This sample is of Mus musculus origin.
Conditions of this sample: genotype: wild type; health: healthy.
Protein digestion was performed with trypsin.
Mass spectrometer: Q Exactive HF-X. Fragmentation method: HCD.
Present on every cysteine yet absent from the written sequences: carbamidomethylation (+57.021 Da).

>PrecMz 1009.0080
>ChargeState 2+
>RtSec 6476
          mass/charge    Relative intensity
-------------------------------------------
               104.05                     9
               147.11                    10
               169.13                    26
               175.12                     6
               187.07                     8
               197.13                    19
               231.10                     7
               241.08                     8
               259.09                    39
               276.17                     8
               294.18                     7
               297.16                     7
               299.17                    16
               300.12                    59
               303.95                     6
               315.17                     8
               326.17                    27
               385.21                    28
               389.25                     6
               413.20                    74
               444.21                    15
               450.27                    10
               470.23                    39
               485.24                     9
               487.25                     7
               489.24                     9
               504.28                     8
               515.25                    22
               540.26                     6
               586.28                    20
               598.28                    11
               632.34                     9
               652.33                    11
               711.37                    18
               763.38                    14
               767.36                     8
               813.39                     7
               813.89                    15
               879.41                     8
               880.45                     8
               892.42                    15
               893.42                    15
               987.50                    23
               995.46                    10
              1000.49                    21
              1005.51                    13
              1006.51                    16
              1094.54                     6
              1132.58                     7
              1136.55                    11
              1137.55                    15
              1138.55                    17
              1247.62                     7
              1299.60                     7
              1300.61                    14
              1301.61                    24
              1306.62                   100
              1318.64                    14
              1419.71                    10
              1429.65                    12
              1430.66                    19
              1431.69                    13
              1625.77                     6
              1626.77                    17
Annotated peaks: y1 +K = 147.11; y10 = 1132.58; y12 +AD = 1318.64; b3 +(carb)-ASL = 315.17; b4 +E = 444.21; b5 +A = 515.25; b6 +A = 586.28; b17^2+ = 879.41; y12-17 = 1301.61; b3-18 = 297.16; a5 = 487.25; prec-17^2+ = 1000.49; M immonium = 104.05
Peptide call: (carb)-ASLEAAIADAEQRGEMAIK
Confidence: 85%
PTMs: carbamylation on the N-terminus
Molecular formula: C83H141N25O31S
Calculated monoisotopic mass: 2015.9946 Da
Matched intensity: 16%
Bonds covered: 8 of 18
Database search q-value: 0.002
Protein: Keratin, type II cytoskeletal 8 (Krt8, P11679)
Taxon: Mus musculus
Measured neutral mass: 2016.001 Da